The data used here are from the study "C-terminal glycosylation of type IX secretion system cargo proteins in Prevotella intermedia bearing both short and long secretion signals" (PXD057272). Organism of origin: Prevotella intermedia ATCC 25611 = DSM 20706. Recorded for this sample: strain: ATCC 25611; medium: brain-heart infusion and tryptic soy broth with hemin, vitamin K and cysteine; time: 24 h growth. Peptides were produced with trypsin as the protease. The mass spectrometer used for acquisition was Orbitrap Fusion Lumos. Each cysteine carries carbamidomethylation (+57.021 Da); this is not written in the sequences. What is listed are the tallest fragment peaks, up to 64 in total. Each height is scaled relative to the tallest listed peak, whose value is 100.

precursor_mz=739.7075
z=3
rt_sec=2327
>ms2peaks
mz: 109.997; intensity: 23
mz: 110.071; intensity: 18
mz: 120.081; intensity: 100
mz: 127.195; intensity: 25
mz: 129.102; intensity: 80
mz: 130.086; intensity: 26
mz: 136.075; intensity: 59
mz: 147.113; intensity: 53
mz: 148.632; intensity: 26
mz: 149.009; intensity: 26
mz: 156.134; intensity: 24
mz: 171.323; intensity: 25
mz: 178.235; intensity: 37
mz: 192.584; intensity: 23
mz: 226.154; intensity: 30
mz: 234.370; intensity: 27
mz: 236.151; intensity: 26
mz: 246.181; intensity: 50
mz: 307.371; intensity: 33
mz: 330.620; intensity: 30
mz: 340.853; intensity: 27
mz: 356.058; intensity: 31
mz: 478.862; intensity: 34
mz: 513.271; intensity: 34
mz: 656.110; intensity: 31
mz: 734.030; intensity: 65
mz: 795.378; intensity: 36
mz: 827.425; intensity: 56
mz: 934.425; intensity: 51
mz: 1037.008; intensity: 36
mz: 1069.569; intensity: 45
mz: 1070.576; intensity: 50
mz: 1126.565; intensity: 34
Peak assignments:
y1+ +K: 147.113
y2+ +V: 246.181
y7+: 827.425
y9+ +NK: 1069.569
b2+ +(+26)-KA: 226.154
b5+ +EGT: 513.271
b8+ +YEE: 934.425
y1-H2O+: 129.102
y1-NH3+: 130.086
b14-NH3++: 795.378
parent-NH3+++: 734.030
F immonium: 120.081
Y immonium: 136.075
y9+ isotope: 1070.576
Rank 1: (+26)-KAEGTYEETLNKSEAFFVK
Reliability: unlikely, 35%
Observed mass: 2216.101 Da